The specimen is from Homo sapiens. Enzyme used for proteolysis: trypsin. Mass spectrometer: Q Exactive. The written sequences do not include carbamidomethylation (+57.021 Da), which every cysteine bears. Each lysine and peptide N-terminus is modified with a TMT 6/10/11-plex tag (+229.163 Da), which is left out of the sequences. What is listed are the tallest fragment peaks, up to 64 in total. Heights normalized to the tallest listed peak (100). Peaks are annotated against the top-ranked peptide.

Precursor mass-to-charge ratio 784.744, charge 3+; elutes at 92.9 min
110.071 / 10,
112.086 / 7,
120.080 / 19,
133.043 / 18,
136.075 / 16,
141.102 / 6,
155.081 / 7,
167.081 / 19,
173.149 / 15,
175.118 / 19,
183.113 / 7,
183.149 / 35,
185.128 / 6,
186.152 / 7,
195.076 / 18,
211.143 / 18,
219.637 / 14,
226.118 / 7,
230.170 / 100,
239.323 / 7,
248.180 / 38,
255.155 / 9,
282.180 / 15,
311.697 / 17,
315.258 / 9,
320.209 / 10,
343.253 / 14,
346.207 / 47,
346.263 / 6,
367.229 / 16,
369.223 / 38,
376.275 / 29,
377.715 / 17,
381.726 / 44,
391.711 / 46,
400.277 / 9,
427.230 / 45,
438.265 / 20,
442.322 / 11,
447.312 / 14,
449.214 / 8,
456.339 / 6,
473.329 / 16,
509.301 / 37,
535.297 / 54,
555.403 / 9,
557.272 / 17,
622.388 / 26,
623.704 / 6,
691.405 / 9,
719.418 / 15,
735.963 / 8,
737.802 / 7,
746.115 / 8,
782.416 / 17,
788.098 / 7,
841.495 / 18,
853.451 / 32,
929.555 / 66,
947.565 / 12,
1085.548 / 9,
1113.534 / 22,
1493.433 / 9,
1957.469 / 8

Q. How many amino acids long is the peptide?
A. The peptide is 19 residues long.

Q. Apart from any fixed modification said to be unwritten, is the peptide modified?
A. Yes. Present: phosphorylation on S16.

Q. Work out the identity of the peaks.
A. y1+ +R at 175.118, y3+ +PP at 369.223, b1+ +H at 367.229, b2+ +A at 438.265, b2++ at 219.637, b3+ +A at 509.301, b3++ at 255.155, b4+ +L at 622.388, b4++ at 311.697, b5+ +C at 782.416, b5++ at 391.711, b6+ +A at 853.451, b6++ at 427.230, b8+ +ME at 1113.534, b8++ at 557.272, y5-H3PO4+ at 535.297, y7-H3PO4+ at 719.418, y9-H3PO4+ at 929.555, int LP-CO at 183.149, int AL at 185.128, int LP at 211.143, int PLA at 282.180, Imm-H at 110.071, Imm-R-NH3 at 112.086, Imm-C(cam) at 133.043, whole tag at 230.170

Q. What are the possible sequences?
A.
1. HAALCAMEVLPLALPS(+79.97)PPR	0.99

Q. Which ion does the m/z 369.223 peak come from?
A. m/z 369.223 is identified as y3+, representing the last 3 residues (PPR), charge 1+.

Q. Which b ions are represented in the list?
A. b1, b2, b3, b4, b5, b6 and b8.

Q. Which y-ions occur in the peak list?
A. y1 and y3.

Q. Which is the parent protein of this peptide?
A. ATPase family AAA domain-containing protein 2B (ATAD2B, Q9ULI0), residues 924 to 942.